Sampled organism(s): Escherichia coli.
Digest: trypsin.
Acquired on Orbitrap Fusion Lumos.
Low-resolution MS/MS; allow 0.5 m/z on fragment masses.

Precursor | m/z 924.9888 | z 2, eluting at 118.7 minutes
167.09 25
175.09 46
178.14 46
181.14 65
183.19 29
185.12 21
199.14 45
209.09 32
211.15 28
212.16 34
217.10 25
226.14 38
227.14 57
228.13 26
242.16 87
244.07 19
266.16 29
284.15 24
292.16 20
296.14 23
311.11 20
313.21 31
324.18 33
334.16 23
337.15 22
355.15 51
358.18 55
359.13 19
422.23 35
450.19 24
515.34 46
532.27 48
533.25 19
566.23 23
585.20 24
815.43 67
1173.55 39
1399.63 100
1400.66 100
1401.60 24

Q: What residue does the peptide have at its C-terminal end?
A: R, that is, arginine.

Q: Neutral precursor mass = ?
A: From (m/z − 1.00728) × 2 we get 1847.963 Da.

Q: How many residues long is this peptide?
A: 16 residues long.

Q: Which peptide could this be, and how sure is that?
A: LQAHPEMLNPSVPLFR
Posterior probability: 99%

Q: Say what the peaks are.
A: [(175.09, "y1"), (242.16, "b2"), (296.14, "b3-NH3"), (313.21, "b3"), (422.23, "a4"), (450.19, "b4"), (532.27, "y4"), (533.25, "y4 13C"), (566.23, "b10^2"), (815.43, "y7"), (1173.55, "y10"), (1399.63, "y12"), (1400.66, "y12 13C")]

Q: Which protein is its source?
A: Glyoxylate/hydroxypyruvate reductase A (ghrA, P75913), residues 74 to 89.

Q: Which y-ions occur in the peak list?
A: y1, y4, y7, y10 and y12.

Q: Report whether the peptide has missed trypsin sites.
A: No missed cleavages.